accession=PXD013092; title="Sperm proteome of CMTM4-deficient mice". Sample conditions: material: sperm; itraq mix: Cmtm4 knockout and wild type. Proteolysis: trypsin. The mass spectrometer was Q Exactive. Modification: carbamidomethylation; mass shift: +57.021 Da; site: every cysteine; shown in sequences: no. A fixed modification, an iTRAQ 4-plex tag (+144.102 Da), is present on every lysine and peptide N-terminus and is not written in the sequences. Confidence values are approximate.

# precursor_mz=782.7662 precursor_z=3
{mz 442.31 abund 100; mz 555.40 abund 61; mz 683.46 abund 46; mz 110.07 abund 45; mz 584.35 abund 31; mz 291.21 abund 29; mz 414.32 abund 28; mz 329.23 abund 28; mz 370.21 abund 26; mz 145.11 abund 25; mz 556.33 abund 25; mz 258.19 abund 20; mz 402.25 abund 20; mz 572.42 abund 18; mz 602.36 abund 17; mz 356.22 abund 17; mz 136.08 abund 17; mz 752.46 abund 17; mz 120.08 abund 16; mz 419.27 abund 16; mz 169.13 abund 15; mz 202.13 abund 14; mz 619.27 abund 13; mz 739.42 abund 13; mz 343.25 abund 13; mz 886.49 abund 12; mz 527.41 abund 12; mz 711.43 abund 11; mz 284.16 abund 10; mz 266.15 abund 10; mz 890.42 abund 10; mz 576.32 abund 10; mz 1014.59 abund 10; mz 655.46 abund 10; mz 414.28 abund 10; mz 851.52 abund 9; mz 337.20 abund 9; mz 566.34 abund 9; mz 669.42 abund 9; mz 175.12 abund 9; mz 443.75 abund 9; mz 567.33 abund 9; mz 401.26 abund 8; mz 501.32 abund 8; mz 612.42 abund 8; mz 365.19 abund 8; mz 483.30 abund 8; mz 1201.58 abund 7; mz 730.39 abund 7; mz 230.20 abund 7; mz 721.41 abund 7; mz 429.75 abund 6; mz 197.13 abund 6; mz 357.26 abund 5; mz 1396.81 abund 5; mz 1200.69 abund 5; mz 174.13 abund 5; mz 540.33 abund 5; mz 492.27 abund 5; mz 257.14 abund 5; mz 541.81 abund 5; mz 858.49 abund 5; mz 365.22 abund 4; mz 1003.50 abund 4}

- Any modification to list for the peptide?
  Yes, the peptide bears oxidation on M14.

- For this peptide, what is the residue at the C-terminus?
  Lysine (K).

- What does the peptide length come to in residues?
  Peptide length = 18 residues.

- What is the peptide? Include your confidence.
  IVGSTHFPVSVYVM(ox)LHQK
Estimated confidence: firm

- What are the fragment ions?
    291.21 y_1
  419.27 y_2
  556.33 y_3
  669.42 y_4
  258.19 b_1
  357.26 b_2
  414.28 b_3
  501.32 b_4
  602.36 b_5
  739.42 b_6
  370.21 b_6++
  886.49 b_7
  443.75 b_7++
  492.27 b_8++
  541.81 b_9++
  401.26 y_2-H2O
  402.25 y_2-NH3
  752.46 y_5-CH4SO
  851.52 y_6-CH4SO
  1014.59 y_7-CH4SO
  1200.69 y_9-CH4SO
  1396.81 y_11-CH4SO
  483.30 b_4-H2O
  584.35 b_5-H2O
  721.41 b_6-H2O
  576.32 b_10-H2O++
  230.20 a_1
  711.43 a_6
  858.49 a_7
  266.15 internal-PVS-H2O
  284.16 internal-PVS
  110.07 H immonium
  120.08 F immonium
  136.08 Y immonium
  145.11 cleaved tag

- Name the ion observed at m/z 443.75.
  It is b_7++ at m/z 443.75: the first 7 residues (IVGSTHF), charge 2+.

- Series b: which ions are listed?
  b1, b2, b3, b4, b5, b6, b7, b8 and b9.

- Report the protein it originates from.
  Zona pellucida-binding protein 1 (Zpbp, Q62522), residues 62 to 79.

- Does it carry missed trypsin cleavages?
  None.